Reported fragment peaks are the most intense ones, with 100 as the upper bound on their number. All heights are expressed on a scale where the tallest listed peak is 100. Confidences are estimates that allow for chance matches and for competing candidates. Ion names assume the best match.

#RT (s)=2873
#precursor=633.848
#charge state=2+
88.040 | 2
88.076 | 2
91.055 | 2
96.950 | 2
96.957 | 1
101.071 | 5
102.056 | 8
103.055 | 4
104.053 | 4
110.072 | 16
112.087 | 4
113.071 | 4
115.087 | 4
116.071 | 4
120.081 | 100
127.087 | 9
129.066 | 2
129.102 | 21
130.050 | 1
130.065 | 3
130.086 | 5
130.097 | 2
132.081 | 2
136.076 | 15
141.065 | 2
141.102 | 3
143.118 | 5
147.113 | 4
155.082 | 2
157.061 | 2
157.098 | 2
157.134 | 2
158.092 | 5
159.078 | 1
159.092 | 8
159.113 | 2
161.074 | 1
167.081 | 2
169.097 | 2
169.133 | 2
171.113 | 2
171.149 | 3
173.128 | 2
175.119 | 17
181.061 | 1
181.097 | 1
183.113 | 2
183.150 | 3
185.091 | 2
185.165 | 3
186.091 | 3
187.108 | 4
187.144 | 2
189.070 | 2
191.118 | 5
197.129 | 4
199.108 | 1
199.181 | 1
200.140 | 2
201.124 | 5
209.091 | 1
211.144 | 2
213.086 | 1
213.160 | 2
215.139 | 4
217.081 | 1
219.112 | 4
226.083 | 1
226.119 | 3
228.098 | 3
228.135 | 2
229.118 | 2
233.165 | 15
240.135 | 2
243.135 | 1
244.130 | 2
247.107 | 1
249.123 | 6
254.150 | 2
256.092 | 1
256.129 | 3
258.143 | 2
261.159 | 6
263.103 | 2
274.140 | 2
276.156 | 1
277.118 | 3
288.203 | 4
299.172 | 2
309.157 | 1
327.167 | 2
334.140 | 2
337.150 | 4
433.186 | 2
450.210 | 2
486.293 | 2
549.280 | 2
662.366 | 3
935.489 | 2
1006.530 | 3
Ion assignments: y1 (175.119); y4 (450.210); y5 (549.280); y6 (662.366); y9 (935.489); y10 (1006.530); b2 (261.159); y1-NH3 (158.092); y4-NH3 (433.186); a2 (233.165); internal-VSG-H2O (226.119); internal-VSG (244.130); internal-SSV-H2O (256.129); internal-SSV (274.140); Imm-M (104.053); Imm-R-NH3 (112.087); Imm-F (120.081)
Matches:
#1 LFASSVLVSGMR [confident]
Modifications: none
Bond coverage: 6 of 11
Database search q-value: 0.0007
Measured neutral mass: 1265.681 Da
Order not fixed by the main ion series: L1-F2, S4-V6, S9-M11

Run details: Enzyme: trypsin. Frag. method: HCD.